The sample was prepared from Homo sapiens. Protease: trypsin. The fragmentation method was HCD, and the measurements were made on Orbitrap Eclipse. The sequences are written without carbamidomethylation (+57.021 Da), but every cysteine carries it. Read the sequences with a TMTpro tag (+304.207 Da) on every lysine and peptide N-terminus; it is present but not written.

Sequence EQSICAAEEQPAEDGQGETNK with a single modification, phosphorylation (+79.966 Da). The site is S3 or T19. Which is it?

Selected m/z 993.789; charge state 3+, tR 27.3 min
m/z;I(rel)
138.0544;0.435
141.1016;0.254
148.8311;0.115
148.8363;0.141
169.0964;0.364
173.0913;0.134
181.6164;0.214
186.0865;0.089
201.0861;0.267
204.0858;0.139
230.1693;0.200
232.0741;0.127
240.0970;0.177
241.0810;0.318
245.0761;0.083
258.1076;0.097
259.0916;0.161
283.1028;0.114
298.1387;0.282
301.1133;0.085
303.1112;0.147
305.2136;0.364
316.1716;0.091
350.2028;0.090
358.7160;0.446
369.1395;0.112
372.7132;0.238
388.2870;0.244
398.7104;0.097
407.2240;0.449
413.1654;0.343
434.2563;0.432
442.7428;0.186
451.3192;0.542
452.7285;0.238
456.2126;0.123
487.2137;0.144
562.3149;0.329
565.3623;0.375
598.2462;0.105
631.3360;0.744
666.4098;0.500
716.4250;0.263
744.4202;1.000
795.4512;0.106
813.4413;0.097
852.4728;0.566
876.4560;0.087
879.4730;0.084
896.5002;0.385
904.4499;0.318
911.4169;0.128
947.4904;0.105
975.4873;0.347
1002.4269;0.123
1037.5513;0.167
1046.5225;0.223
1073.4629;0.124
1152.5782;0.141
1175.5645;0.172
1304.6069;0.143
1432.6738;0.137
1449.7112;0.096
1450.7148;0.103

The ion evidence from y3 at 666.4098, y5 at 852.4728 and y7 at 1037.5513 matches a modified S3 and not a modification on T19. Assigned site S3: EQS[Phospho]ICAAEEQPAEDGQGETNK.

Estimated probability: 0.99
Interpreted peaks: 141.1016 int PA-CO; 169.0964 int PA; 173.0913 int AE-CO; 186.0865 int GQ; 201.0861 int AE; 232.0741 int CA; 240.0970 int EQ-H2O; 241.0810 int EE-H2O; 245.0761 int ED; 258.1076 int EQ; 259.0916 int EE; 298.1387 int PAE; 301.1133 int DGQ; 303.1112 int CAA; 305.2136 intact tag; 413.1654 int PAED; 434.2563 b1; 451.3192 y1; 562.3149 b2; 565.3623 y2; 598.2462 int PAEDGQ; 631.3360 b3-H3PO4; 666.4098 y3; 744.4202 b4-H3PO4; 795.4512 y4; 852.4728 y5; 904.4499 b5-H3PO4; 975.4873 b6-H3PO4; 1002.4269 b5; 1037.5513 y7; 1046.5225 b7-H3PO4; 1073.4629 b6; 1152.5782 y8; 1175.5645 b8-H3PO4; 1304.6069 b9-H3PO4; 1432.6738 b10-H3PO4; 1449.7112 y11; 1450.7148 y11 13C